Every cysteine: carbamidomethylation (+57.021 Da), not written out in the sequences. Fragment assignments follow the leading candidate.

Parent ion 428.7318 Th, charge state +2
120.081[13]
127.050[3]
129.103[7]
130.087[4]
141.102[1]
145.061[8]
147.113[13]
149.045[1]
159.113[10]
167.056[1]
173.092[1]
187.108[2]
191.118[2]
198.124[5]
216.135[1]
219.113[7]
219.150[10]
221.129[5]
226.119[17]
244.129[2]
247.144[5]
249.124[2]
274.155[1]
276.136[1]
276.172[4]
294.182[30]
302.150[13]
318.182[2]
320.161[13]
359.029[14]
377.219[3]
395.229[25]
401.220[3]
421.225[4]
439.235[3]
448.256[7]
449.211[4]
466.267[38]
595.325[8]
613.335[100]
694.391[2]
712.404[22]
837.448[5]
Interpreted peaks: {"120.081": "imm(F)", "127.050": "b2-H2O+", "129.103": "y1-H2O+", "130.087": "y1-NH3+", "145.061": "b2+", "147.113": "y1+", "159.113": "internal-SV-CO", "173.092": "internal-AT", "187.108": "internal-SV", "191.118": "internal-FA-CO", "216.135": "a3+", "219.113": "internal-FA", "219.150": "internal-VF-CO", "221.129": "internal-TF-CO", "226.119": "b3-H2O+", "244.129": "b3+", "247.144": "internal-VF", "249.124": "internal-TF", "276.172": "y2-H2O+", "294.182": "y2+", "302.150": "internal-FAT-H2O", "318.182": "internal-VFA", "320.161": "internal-FAT", "377.219": "y3-H2O+", "395.229": "y3+", "448.256": "y4-H2O+", "466.267": "y4+", "595.325": "y5-H2O+", "613.335": "y5+", "694.391": "y6-H2O+", "712.404": "y6+"}
Likeliest peptide: GSVFATFK 99%
PTMs: none | Precursor error: -0.0 ppm | Intensity explained: 90% | Bond coverage: 6 of 7 | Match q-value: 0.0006 | Precursor neutral mass: 855.449 Da | Order not fixed by the main ion series: G1-S2

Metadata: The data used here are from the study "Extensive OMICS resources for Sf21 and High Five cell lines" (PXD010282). The study covers Spodoptera frugiperda and Trichoplusia ni. Recorded for this sample: strain: High Five; material: cells; extract: tryptic peptides, high pH reversed-phase prefractionated; method: MaxQuant Andromeda peak list, HCD FTMS. Enzyme: trypsin. Processing: isotope clusters collapsed and converted to charge 1; other peaks left as measured.